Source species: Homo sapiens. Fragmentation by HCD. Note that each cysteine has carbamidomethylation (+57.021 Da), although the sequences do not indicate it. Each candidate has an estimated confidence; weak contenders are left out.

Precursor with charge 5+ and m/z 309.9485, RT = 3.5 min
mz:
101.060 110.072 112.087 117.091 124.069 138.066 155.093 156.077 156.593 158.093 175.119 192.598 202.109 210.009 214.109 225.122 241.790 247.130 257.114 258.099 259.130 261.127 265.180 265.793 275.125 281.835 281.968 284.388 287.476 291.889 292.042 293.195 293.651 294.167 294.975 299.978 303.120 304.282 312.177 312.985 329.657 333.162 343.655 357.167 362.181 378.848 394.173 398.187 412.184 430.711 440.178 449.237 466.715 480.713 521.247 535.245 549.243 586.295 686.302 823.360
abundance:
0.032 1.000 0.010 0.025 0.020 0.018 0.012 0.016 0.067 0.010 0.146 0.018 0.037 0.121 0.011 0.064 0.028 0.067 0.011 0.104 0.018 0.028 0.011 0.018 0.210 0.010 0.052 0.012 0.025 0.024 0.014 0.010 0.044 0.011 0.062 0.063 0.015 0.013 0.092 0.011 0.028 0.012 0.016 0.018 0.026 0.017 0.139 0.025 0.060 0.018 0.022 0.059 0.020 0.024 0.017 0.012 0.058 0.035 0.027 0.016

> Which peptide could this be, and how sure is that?
HHHHHHHHHHR (prob. 99%)

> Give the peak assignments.
110.072 Imm-H
112.087 Imm-R-NH3
138.066 b2^2
156.593 y2^2
158.093 y1-NH3
175.119 y1
225.122 y3^2
241.790 y5^3
247.130 a2
257.114 b2-H2O
275.125 b2
287.476 y6^3
293.651 y4^2
294.167 y2-H2O
312.177 y2
333.162 y7^3
343.655 b5^2
362.181 y5^2
378.848 y8^3
394.173 b3-H2O
412.184 b3
430.711 y6^2
449.237 y3
480.713 b7^2
521.247 a4
549.243 b4
586.295 y4
686.302 b5
823.360 b6

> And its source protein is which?
Sorbin and SH3 domain-containing protein 2 (SORBS2, O94875), residues 641 to 651 (shared; other genes: 3).

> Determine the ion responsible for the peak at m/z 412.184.
Peak at m/z 412.184, assigned b3: the first 3 residues (HHH), charge 1+.

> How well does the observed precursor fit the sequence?
The calculated value is m/z 309.9474, and the resulting error is +3.4 ppm.

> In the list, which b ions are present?
b2, b3, b4, b5, b6 and b7.